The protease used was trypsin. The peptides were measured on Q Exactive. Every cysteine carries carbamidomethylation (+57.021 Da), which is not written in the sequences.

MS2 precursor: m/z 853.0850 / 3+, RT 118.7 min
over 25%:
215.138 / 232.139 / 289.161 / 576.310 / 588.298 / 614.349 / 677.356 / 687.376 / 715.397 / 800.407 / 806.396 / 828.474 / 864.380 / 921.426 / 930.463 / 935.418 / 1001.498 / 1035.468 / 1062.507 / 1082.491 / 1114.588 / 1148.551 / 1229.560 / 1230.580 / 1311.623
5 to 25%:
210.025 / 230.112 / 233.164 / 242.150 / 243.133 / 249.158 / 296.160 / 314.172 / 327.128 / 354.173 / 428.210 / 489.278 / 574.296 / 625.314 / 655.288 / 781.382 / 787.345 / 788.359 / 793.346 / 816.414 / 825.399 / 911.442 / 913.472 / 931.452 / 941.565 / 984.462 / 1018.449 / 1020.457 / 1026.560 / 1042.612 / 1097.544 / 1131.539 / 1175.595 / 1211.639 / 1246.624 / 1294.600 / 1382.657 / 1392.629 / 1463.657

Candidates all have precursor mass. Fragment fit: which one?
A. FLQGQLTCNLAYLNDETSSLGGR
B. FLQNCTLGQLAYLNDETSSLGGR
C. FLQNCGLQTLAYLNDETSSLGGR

Option: A; peptide: FLQGQLTCNLAYLNDETSSLGGR. b and y ions that find a matching peak: 16 for A, 14 for B and 14 for C.

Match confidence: very strong, 99%
Marked peaks: LT internal at 215.138, y2 at 232.139, a2 at 233.164, LQ internal at 242.150, y3 at 289.161, y5 at 489.278, b5 at 574.296, y6 at 576.310, y7 at 677.356, b6 at 687.376, y8 at 806.396, y9 at 921.426, y10-NH3 at 1018.449, y10 at 1035.468, b9 at 1062.507, y11-NH3 at 1131.539, y11 at 1148.551, b10 at 1175.595, b11 at 1246.624, y12-NH3 at 1294.600, y12 at 1311.623, y13 at 1382.657